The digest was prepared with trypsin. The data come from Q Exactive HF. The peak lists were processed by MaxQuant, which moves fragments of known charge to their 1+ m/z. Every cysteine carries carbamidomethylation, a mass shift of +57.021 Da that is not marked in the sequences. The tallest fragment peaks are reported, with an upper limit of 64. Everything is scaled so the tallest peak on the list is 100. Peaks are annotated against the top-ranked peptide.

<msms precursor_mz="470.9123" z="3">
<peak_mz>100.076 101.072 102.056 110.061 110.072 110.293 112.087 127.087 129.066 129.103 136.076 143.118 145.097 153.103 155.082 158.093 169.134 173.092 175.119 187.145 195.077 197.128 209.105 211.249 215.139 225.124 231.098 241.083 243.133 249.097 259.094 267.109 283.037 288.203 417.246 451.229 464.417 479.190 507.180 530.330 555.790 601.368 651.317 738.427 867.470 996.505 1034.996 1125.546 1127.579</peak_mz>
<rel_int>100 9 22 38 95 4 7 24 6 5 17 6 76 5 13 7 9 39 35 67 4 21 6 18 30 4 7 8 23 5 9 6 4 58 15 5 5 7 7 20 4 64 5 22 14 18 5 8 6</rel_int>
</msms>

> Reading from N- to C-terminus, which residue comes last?
Residue: arginine (R).

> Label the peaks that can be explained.
mz,ion
175.119,y_1
288.203,y_2
417.246,y_3
530.330,y_4
601.368,y_5
738.427,y_6
867.470,y_7
996.505,y_8
1125.546,y_9
173.092,b_2
158.093,y_1-NH3
155.082,b_2-H2O
145.097,a_2
187.145,internal-TI-CO
197.128,internal-TI-H2O
209.105,internal-HA
215.139,internal-TI
225.124,internal-IE-H2O
231.098,internal-EE-CO
241.083,internal-EE-H2O
243.133,internal-IE
249.097,internal-EH-H2O
259.094,internal-EE
267.109,internal-EH
451.229,internal-EHAL
102.056,imm(E)
110.072,imm(H)
112.087,imm(R-NH3)

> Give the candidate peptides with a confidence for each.
ATIEEEHALELR [near certain]

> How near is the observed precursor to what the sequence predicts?
The calculated m/z comes out at 470.9123, for an error of 0.0 ppm.

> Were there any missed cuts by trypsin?
Missed sites: 0.

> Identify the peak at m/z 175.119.
Peak m/z 175.119 -> y_1: the last residue (R), charge 1+.